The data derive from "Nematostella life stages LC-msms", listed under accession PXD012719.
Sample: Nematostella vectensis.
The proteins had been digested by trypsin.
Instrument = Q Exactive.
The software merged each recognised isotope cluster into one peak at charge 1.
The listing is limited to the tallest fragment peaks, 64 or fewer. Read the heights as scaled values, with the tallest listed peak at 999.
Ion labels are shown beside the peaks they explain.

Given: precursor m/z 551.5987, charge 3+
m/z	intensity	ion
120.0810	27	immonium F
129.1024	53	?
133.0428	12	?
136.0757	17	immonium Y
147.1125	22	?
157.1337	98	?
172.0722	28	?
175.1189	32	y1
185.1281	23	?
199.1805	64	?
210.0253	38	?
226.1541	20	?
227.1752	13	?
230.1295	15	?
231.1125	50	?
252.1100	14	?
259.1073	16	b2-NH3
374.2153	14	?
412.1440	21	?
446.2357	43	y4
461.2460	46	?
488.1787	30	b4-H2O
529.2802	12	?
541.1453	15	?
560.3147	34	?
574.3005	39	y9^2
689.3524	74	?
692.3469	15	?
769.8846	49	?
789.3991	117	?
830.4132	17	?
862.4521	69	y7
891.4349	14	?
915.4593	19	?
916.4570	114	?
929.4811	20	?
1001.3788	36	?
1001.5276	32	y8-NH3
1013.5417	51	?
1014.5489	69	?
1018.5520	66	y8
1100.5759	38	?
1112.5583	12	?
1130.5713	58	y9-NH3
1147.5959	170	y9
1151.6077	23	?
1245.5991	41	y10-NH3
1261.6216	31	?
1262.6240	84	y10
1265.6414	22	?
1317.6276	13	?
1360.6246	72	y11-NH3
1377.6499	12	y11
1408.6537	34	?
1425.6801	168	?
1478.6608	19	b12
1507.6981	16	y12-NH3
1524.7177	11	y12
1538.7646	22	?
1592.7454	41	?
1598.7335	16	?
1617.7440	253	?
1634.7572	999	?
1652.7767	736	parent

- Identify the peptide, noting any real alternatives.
  QFDDERPYRPSSR
How sure: 99%

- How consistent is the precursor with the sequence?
  Calculated m/z 551.5974 implies an error of +2.4 ppm.

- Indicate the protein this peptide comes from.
  dihydropyrimidinase (NEMVEDRAFT_v1g161336, A7RPQ7), residues 542 to 554.